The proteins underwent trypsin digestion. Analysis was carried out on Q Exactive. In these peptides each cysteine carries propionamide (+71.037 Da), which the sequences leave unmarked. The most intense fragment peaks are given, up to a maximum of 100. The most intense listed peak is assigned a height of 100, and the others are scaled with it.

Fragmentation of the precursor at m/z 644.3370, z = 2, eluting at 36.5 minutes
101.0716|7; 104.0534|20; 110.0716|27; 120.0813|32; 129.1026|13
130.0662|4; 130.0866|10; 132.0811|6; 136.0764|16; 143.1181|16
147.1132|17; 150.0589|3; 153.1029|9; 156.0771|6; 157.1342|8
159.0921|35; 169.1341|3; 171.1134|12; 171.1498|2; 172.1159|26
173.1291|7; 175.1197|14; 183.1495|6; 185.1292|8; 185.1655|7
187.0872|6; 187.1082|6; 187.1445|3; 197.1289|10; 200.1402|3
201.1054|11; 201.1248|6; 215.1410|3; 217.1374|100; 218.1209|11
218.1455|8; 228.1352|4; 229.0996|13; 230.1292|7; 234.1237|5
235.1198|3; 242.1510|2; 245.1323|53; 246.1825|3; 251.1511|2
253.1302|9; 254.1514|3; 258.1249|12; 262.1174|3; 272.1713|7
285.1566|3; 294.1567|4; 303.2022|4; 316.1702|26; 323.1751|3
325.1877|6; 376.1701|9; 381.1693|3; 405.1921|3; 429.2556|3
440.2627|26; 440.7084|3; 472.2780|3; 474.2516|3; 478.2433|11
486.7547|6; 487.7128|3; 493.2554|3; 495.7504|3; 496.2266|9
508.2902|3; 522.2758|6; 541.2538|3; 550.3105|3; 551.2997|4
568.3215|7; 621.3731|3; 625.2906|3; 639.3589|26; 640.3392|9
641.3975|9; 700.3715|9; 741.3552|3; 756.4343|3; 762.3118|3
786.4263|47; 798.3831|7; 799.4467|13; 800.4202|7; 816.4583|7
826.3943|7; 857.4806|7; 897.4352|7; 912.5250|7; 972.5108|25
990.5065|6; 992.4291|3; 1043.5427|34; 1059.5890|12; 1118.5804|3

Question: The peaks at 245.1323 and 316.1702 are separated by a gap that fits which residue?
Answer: The step is 71.0379; alanine (A) has residue mass 71.0371 and matches it.

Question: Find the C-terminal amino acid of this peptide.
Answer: The residue is lysine (K).

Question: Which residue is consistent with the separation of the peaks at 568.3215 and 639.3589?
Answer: It works out to 71.0374, which fits alanine (A) (residue mass 71.0371).

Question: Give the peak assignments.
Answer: y1+ at 147.1132 | y2+ at 246.1825 | y3+ at 303.2022 | y4+ at 440.2627 | y5+ at 568.3215 | y6+ at 639.3589 | y7+ at 786.4263 | y8+ at 972.5108 | y8++ at 486.7547 | y9+ at 1043.5427 | y9++ at 522.2758 | b2+ at 245.1323 | b3+ at 316.1702 | y1-H2O+ at 129.1026 | y1-NH3+ at 130.0866 | y5-NH3+ at 551.2997 | y8-NH3++ at 478.2433 | a2+ at 217.1374 | int(LA-CO) at 157.1342 | int(LA) at 185.1292 | int(AW-CO) at 230.1292 | int(AW) at 258.1249 | int(HGV) at 294.1567 | int(AWF) at 405.1921 | immonium Q at 101.0716 | immonium M at 104.0534 | immonium H at 110.0716 | immonium F at 120.0813 | immonium W at 159.0921

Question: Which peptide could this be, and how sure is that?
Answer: MLAWFAQHGVK - 0.99

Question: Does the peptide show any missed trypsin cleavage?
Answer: There are none.

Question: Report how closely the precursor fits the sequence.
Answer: The mass error is 0.0 ppm, as the calculated m/z is 644.3370.

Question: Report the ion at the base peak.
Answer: At m/z 217.1374: a2+, corresponding to the first 2 residues (ML), charge 1+, minus CO.